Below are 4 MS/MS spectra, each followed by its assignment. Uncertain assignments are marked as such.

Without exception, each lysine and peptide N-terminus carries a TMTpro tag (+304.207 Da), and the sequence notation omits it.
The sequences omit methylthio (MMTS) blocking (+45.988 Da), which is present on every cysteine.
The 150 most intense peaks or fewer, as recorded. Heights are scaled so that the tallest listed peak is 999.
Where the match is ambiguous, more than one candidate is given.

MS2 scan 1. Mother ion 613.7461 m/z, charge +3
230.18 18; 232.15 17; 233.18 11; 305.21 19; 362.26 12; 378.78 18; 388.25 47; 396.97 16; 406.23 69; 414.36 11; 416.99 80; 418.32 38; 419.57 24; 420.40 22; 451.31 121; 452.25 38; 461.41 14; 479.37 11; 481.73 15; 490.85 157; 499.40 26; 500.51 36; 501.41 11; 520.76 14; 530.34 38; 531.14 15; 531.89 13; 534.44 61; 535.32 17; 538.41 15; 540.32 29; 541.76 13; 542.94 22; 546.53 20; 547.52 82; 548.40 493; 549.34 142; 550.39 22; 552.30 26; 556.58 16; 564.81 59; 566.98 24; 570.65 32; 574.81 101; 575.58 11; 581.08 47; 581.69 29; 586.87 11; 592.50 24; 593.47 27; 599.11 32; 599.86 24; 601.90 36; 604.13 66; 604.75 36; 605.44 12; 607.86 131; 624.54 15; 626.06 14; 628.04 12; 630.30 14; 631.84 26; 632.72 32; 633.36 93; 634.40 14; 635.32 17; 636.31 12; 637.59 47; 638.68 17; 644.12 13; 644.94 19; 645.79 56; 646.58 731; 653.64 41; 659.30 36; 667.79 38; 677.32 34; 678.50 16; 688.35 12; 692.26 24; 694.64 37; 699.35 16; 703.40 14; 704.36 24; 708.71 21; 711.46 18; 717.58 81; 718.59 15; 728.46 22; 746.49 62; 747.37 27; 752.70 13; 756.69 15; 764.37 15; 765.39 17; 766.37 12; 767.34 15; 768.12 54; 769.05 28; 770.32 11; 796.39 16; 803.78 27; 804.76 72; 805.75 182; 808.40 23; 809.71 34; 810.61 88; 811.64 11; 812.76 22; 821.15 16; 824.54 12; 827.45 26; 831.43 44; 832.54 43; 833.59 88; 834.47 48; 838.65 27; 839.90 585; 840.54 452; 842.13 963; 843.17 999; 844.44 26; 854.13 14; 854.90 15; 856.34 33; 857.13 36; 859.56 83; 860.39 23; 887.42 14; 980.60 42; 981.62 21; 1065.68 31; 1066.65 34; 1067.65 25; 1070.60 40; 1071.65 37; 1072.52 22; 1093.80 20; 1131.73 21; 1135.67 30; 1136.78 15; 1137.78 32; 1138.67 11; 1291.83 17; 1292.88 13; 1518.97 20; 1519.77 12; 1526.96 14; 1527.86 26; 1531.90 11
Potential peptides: none found
Precursor neutral mass: 1838.216 Da

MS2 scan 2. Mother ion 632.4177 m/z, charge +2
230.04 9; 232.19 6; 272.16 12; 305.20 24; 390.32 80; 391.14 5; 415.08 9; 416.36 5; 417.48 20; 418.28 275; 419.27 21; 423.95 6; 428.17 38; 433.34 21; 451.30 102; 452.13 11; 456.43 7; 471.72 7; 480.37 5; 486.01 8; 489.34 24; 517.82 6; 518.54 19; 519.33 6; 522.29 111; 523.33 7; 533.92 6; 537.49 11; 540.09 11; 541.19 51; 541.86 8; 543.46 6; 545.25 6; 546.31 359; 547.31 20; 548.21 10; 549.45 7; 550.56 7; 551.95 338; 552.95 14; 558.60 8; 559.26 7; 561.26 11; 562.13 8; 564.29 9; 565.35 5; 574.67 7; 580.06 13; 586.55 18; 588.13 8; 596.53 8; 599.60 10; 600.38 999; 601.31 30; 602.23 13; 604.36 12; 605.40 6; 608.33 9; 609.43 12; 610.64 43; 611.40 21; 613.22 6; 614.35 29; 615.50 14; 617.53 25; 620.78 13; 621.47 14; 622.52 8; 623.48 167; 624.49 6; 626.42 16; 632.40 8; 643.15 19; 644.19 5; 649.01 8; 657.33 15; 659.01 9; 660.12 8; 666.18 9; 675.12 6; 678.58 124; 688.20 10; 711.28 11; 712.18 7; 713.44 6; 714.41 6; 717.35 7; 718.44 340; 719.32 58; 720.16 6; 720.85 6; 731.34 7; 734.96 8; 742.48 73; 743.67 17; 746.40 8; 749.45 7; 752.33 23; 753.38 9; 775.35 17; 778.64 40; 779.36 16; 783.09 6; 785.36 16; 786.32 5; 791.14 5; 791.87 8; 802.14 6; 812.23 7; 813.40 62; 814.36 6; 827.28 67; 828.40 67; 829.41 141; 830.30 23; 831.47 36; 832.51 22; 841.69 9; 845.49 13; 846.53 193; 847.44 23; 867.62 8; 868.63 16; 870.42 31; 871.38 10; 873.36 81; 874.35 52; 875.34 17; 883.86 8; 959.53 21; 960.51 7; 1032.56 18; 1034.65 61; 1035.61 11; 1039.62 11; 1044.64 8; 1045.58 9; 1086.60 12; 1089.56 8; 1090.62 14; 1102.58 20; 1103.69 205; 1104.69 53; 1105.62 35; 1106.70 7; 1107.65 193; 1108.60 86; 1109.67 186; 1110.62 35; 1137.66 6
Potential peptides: {"LAGAVPK": "uncertain, 55%"}
Precursor neutral mass: 1262.821 Da
Matched peaks:
ion	m/z
y1	451.30
y4	718.44
y6	846.53
b1	418.28
b2	489.34
b3	546.31
b6	813.40
y1-H2O	433.34
y6-NH3	829.41
a1	390.32
precursor-H2O(2+)	623.48
b1 13C	419.27
y1 13C	452.13
b3 13C	547.31
y4 13C	719.32
b6 13C	814.36
y6-NH3 13C	830.30
y6 13C	847.44

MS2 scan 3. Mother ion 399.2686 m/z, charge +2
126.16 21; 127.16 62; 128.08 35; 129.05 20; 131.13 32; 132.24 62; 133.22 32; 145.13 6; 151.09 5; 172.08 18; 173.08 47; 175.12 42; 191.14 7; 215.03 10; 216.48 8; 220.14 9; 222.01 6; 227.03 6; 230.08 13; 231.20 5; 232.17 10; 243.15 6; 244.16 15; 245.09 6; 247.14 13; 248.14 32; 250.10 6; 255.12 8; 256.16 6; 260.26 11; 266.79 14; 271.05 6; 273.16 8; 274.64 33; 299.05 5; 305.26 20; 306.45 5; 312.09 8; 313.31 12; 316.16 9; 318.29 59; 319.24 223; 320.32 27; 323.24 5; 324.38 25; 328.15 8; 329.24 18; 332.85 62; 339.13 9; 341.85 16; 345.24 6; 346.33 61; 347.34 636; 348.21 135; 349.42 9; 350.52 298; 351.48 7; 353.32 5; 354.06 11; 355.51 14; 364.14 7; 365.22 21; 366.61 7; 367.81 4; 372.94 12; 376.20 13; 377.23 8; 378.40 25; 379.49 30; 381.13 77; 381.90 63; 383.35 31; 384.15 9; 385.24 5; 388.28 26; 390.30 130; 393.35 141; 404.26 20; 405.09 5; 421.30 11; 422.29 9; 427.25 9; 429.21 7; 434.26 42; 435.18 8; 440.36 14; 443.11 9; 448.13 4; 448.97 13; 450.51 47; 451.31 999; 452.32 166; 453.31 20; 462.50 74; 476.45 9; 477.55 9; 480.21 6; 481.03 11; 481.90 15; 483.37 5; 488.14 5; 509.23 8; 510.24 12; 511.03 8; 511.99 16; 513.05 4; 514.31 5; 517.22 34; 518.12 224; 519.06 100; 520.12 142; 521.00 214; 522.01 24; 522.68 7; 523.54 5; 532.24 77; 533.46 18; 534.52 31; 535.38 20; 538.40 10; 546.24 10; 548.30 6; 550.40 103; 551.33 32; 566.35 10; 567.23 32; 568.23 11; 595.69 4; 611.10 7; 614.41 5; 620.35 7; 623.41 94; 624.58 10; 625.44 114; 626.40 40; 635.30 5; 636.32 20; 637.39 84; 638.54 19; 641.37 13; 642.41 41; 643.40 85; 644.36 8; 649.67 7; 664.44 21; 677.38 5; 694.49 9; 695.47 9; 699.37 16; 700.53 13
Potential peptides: no reliable match
Precursor neutral mass: 796.523 Da

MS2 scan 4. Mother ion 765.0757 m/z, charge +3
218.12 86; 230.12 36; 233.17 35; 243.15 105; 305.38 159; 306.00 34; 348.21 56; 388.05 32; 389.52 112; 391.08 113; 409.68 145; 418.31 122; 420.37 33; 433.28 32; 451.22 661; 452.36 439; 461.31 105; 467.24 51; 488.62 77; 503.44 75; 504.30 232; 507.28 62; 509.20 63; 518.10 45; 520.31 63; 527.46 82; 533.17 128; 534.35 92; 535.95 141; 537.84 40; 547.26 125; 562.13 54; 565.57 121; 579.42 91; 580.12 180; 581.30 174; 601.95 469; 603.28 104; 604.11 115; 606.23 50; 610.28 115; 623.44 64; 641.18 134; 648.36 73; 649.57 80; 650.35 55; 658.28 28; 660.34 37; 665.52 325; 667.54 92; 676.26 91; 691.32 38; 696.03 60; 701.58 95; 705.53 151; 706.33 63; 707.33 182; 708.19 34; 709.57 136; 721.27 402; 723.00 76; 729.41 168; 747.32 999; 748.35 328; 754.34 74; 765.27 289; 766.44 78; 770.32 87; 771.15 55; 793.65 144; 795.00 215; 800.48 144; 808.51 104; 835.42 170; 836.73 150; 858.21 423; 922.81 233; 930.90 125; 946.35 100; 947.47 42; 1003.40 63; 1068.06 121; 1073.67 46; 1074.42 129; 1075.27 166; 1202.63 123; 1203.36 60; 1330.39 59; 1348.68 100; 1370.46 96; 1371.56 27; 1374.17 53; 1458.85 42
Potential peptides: unknown
Precursor neutral mass: 2292.205 Da

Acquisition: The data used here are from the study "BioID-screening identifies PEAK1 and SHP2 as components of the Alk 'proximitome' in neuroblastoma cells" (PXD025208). The sample material stems from Homo sapiens. The study used BioID proximity labelling to identify proteins near the receptor tyrosine kinase ALK in neuroblastoma cells. Cells expressing inducible ALK-BirA* fusions were stimulated with ALKAL ligands with or without the ALK inhibitor lorlatinib. Biotinylated proteins were pulled down and quantified by TMT multiplexing. Conditions of this sample: strain: neuroblastoma cell line expressing inducible ALK-BirA*; material: cells; extract: streptavidin pull-down of biotinylated proteins. Digest: trypsin. Instrument used: Orbitrap Fusion Lumos. Fragmentation used: CID. Fragment tolerance: 0.5 m/z.